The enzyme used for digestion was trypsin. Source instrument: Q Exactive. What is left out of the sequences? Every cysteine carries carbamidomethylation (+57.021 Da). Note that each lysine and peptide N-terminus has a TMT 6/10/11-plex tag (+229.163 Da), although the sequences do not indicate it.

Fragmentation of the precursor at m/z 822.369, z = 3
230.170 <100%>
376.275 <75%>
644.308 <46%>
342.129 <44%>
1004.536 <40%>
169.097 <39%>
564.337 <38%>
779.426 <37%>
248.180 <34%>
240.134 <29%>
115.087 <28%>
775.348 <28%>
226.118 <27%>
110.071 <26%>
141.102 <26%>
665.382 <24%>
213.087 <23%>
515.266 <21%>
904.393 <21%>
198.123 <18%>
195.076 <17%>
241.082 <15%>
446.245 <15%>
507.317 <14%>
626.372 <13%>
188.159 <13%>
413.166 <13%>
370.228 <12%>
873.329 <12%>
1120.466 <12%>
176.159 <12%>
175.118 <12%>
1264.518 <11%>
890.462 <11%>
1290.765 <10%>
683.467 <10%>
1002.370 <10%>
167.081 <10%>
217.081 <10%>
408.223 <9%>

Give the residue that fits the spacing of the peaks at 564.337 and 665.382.
Observed 101.045, residue mass 101.048, matched to threonine (T).

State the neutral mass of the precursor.
2464.085 Da, which is the difference m/z − 1.00728 multiplied by 3.

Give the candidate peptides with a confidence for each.
SES(ph)EMETDSGVPQNTGMK
Est. probability: 0.98

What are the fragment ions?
[(376.275, "y1 +K"), (507.317, "y2 +M"), (564.337, "y3 +G"), (665.382, "y4 +T"), (779.426, "y5 +N"), (1004.536, "y7 +PQ"), (446.245, "b2 +SE"), (873.329, "b5 +S(ph)EM"), (1002.370, "b6 +E"), (890.462, "y6-NH3"), (515.266, "b3-H3PO4"), (644.308, "b4-H3PO4"), (775.348, "b5-H3PO4"), (904.393, "b6-H3PO4"), (1120.466, "b8-H3PO4"), (1264.518, "b10-H3PO4"), (198.123, "int. PQ-CO"), (217.081, "int. TD"), (226.118, "int. PQ"), (230.170, "whole tag")]